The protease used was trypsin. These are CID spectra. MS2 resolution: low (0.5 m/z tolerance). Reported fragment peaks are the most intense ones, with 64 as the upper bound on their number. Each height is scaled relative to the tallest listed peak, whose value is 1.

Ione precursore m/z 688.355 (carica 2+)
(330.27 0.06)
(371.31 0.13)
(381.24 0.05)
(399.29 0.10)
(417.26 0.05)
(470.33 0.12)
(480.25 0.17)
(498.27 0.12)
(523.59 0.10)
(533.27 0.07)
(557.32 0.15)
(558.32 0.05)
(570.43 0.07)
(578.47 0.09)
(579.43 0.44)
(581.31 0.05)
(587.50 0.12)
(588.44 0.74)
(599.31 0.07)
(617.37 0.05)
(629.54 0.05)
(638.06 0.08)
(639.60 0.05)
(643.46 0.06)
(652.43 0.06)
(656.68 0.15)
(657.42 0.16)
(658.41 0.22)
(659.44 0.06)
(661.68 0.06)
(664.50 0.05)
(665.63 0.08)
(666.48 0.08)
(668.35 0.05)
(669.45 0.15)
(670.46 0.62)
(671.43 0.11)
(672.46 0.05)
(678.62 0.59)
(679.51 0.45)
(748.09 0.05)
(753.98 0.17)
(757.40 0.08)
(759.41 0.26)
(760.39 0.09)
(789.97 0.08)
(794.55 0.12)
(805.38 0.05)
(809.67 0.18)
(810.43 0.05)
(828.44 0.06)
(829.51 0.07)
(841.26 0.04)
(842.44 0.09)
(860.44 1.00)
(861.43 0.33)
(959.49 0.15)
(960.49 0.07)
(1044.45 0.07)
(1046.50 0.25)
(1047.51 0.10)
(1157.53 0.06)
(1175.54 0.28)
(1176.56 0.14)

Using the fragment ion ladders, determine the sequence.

Precursor at m/z 688.355 and 2+, hence neutral mass 1374.695 Da.

Starting from water plus a proton (19.018), the y series reads from the C-terminus:
y? 371.31: +352.29 = a gap that this step does not resolve
y? 470.33: +99.02 = V
y? 557.32: +86.99 = S
y? 658.41: +101.09 = T
y? 759.41: +101.00 = T
y? 860.44: +101.03 = T
y? 959.49: +99.05 = V
y? 1046.50: +87.01 = S
y? 1175.54: +129.04 = E
What is left from the last y ion to MH+: 200.16 = possibly A + E, or L/I + S, or T + V (order not shown)

The b-ion series, read from the N-terminus, with a start of 1.007 (one proton):
b? 330.27: +329.26 = a gap that this step does not resolve
b? 417.26: +86.99 = S
b? 617.37: +200.11 = possibly A + E, or L/I + S, or T + V (order not shown)

From these steps alone: {200.16}ESVTTTSV{352.29}.

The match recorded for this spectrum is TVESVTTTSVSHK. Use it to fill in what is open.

- TV: calculated 200.116, observed 200.16
- SHK: calculated 352.186, observed 352.29
Total: 1374.699 Da calculated, 1374.695 Da from the precursor.

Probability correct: 0.99
Peaks accounted for: b3 (330.27), y3 (371.31), b4-H2O (399.29), b4 (417.26), y4 (470.33), y9²⁺ (480.25), b5-H2O (498.27), y5 (557.32), y5 M+1 (558.32), y11-H2O²⁺ (579.43), y11²⁺ (588.44), b6-H2O (599.31), b6 (617.37), y12²⁺ (638.06), y6 (658.41), y6 M+1 (659.44), y7 (759.41), y7 M+1 (760.39), y8-H2O (842.44), y8 (860.44), y8 M+1 (861.43), y9 (959.49), y9 M+1 (960.49), y10 (1046.50), y10 M+1 (1047.51), y11-H2O (1157.53), y11 (1175.54), y11 M+1 (1176.56)